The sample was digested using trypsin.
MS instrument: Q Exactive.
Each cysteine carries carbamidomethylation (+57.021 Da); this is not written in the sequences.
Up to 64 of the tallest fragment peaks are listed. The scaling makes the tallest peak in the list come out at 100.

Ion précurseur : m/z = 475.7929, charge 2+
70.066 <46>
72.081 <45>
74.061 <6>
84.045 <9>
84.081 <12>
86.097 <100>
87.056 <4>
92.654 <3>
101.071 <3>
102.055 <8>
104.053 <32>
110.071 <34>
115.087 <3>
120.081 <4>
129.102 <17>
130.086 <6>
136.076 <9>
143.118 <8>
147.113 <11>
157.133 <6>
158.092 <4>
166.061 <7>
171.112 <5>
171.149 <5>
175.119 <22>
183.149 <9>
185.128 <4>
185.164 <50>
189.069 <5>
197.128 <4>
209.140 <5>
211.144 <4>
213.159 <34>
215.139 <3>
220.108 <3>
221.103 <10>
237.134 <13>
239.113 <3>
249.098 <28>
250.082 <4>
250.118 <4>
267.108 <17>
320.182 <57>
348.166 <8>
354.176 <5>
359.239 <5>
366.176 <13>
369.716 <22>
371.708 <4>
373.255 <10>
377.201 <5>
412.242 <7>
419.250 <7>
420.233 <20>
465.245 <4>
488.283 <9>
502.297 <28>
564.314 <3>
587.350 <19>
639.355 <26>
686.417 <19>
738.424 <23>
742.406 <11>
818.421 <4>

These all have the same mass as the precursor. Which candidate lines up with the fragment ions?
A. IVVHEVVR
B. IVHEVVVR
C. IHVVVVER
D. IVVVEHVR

Final answer: A, IVVHEVVR. Matched b and y ions per candidate: 9 for A, 6 for B, 3 for C and 7 for D.

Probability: 0.99
Peak assignments:
  86.097 immonium L/I
  320.182 y5++
  185.164 a2
  72.081 immonium V
  110.071 immonium H
  213.159 b2
  502.297 y4
  249.098 int HE-H2O
  639.355 y5
  738.424 y6
  369.716 y6++
  175.119 y1
  267.108 int HE
  237.134 int VH
  366.176 int VHE
  373.255 y3
  84.045 immonium E-H2O
  102.055 immonium E
  348.166 int VHE-H2O
  419.250 y7++
  209.140 int VH-CO
  158.092 y1-NH3
  465.245 int VVHE
  239.113 int HE-CO